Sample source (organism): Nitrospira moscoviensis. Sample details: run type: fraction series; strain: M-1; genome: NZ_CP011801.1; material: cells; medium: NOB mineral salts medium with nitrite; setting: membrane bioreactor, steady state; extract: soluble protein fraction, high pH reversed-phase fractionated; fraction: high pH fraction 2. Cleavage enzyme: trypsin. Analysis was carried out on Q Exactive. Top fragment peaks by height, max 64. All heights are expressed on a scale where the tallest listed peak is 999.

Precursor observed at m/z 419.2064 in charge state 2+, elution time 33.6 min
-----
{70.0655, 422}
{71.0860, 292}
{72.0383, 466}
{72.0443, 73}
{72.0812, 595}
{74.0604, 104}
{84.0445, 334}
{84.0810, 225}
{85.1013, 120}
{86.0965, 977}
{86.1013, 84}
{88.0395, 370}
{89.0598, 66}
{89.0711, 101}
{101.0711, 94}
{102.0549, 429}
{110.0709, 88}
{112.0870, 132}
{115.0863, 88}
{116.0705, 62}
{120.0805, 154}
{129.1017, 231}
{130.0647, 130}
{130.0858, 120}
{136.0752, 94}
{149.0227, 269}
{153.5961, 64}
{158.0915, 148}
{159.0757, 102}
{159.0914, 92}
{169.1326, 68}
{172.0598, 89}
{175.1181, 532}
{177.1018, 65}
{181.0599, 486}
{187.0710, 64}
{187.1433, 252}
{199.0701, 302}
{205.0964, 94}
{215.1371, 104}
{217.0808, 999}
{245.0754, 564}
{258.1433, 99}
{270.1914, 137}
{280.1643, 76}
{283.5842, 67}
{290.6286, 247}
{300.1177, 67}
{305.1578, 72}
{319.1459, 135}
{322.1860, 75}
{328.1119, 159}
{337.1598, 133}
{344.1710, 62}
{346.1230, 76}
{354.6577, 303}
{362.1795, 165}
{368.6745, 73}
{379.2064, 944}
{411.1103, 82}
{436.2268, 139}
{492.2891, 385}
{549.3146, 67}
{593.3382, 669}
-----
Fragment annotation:
a2+ 217.0808
L/I immonium 86.0965
y3+ 379.2064
y5+ 593.3382
b2+ 245.0754
y1+ 175.1181
E immonium 102.0549
y4+ 492.2891
a1+ 88.0395
E-H2O immonium 84.0445
int. TI-CO 187.1433
y3-NH3+ 362.1795
b3-H2O+ 328.1119
F immonium 120.0805
y1-NH3+ 158.0915
R-NH3 immonium 112.0870
int. TI 215.1371
T immonium 74.0604
int. GF 205.0964
b3+ 346.1230
y2+ 322.1860
y2-NH3+ 305.1578
int. GF-CO 177.1018
Candidate peptides:
- DETIGFR: very high
PTMs: none; Elemental formula: C36H56N10O13; Monoisotopic mass: 836.4028 Da; Mass error: -5.5 ppm; Bond coverage: 5 of 6; Protein's organism: Nitrospira moscoviensis; Measured neutral mass: 836.398 Da; Stretches of unproven order: D1-E2